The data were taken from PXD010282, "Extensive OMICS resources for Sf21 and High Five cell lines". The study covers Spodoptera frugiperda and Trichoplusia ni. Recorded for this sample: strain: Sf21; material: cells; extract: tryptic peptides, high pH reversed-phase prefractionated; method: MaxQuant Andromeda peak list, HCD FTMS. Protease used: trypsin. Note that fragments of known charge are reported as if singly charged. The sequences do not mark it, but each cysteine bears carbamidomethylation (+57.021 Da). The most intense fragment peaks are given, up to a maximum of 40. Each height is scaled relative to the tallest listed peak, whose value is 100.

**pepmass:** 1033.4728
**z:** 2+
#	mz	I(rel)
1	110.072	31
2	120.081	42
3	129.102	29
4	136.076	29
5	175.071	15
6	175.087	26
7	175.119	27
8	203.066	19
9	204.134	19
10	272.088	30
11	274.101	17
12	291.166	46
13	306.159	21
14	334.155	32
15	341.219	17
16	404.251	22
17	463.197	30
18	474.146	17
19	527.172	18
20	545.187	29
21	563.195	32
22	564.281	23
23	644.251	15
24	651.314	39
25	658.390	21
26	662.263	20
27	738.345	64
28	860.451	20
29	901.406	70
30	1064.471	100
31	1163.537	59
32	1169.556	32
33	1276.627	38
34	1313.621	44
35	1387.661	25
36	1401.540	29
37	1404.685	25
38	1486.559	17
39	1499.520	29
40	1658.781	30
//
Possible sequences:
1) DSSSDAVQIVYYSSCLSGK | very strong
Modifications: only the fixed ones | Monoisotopic mass: 2064.9310 Da | Share of listed intensity explained: 64% | Bond coverage: 13 of 18 | Neutral mass: 2064.931 Da | Order taken from the database: D1-S2, S3-A6, G18-K19
Ions assigned:
y1-H2O: 129.102
immonium Y: 136.076
a2: 175.071
b2: 203.066
y2: 204.134
b3-H2O: 272.088
internal-SDA: 274.101
y3: 291.166
internal-VQI: 341.219
y4: 404.251
b5-H2O: 474.146
b6-H2O: 545.187
b6: 563.195
y5: 564.281
b7-H2O: 644.251
y6: 651.314
b7: 662.263
y7: 738.345
y8: 901.406
y9: 1064.471
y10: 1163.537
y11: 1276.627
y12-NH3: 1387.661
y12: 1404.685